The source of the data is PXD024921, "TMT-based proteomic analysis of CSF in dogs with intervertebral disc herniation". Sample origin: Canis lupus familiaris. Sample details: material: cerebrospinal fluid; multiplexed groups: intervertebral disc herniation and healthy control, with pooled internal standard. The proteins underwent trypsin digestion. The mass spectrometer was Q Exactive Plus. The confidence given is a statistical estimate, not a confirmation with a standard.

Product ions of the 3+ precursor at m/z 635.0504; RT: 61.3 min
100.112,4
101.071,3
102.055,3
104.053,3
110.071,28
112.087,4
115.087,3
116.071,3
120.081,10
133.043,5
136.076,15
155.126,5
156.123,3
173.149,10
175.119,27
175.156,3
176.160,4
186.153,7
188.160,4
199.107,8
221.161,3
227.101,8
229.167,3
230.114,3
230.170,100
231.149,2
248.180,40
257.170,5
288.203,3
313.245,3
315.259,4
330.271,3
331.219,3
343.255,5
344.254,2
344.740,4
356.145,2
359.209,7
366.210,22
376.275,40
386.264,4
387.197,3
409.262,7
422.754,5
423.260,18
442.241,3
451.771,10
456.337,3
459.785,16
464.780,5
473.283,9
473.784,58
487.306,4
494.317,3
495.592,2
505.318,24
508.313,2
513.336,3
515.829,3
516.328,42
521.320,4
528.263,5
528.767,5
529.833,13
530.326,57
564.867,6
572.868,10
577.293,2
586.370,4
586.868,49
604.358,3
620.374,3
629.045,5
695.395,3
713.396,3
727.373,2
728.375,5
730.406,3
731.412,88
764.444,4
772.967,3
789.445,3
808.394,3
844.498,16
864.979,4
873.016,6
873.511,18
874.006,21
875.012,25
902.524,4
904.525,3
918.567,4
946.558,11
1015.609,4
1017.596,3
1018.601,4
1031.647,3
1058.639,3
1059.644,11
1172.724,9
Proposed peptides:
* [TMT6plex]-EK[TMT6plex]ETILPEEK[TMT6plex] [99%]
Mods: a TMT 6/10/11-plex tag on the N-terminus, a TMT 6/10/11-plex tag on K2 and a TMT 6/10/11-plex tag on K10
Calculated mass: 1902.1282 Da
Cleavages seen: 7 of 9
Residues whose order the peaks leave open: K2-E3, P7-E8
Assigned peaks: 102.055 = imm. E | 199.107 = int(PE-CO) | 227.101 = int(PE) | 230.170 = tag ion | 331.219 = a1 | 356.145 = int(PEE) | 359.209 = b1 | 366.210 = y4++ | 376.275 = y1 | 422.754 = y5++ | 423.260 = b3++ | 464.780 = b4-H2O++ | 473.784 = b4++ | 487.306 = y2-H2O | 505.318 = y2 | 521.320 = b5-H2O++ | 530.326 = b5++ | 586.868 = b6++ | 629.045 = parent-H2O+++ | 713.396 = y4-H2O | 731.412 = y4 | 764.444 = b9++ | 772.967 = y9++ | 844.498 = y5 | 918.567 = a4 | 946.558 = b4 | 1031.647 = a5 | 1059.644 = b5 | 1172.724 = b6